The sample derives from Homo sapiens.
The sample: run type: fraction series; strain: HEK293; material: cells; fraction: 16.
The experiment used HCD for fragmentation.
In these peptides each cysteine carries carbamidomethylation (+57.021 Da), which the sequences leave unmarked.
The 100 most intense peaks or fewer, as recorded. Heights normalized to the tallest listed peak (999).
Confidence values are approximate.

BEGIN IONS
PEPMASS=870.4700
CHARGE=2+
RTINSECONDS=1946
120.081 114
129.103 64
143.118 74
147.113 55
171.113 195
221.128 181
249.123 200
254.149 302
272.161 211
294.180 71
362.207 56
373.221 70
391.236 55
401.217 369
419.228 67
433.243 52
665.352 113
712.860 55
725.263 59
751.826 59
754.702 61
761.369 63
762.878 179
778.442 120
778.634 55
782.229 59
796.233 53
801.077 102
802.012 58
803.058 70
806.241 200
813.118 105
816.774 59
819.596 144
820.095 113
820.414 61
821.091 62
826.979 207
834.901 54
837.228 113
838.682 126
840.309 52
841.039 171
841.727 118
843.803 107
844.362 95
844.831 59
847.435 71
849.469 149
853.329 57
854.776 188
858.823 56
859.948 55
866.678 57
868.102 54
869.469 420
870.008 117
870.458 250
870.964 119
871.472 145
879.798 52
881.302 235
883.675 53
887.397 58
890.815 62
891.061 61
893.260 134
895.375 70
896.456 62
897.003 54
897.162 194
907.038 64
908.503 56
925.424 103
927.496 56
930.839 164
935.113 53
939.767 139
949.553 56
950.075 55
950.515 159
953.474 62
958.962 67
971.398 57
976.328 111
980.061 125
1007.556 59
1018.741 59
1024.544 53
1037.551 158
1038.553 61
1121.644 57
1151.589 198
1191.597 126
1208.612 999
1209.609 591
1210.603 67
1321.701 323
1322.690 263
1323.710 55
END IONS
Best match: AVTFIGNSTAIQ(+0.98)ELFK (very high)
Elemental formula: C80H126N18O25
Mass error: +6.5 ppm
Matched intensity: 38%
Bond coverage: 12 of 15
From protein: Tubulin beta chain (TUBB, P07437)
Taxon: Homo sapiens
Observed mass: 1738.925 Da
Interpreted peaks: y1+ +K at 147.11, y2+ +F at 294.18, y5+ +Q(+0.98)EL at 665.35, y6+ +I at 778.44, y7+ +A at 849.47, y8+ +T at 950.52, y9+ +S at 1037.55, y10+ +N at 1151.59, y11+ +G at 1208.61, y12+ +I at 1321.70, b2+ +AV at 171.11, b3+ +T at 272.16, b4+ +F at 419.23, y1-H2O+ at 129.10, y11-NH3+ at 1191.60, b3-H2O+ at 254.15, b4-H2O+ at 401.22, a2+ at 143.12, a4+ at 391.24, int. TFI at 362.21, imm F at 120.08, y9+ 13C at 1038.55, y11+ 13C at 1209.61, y11+ 13C2 at 1210.60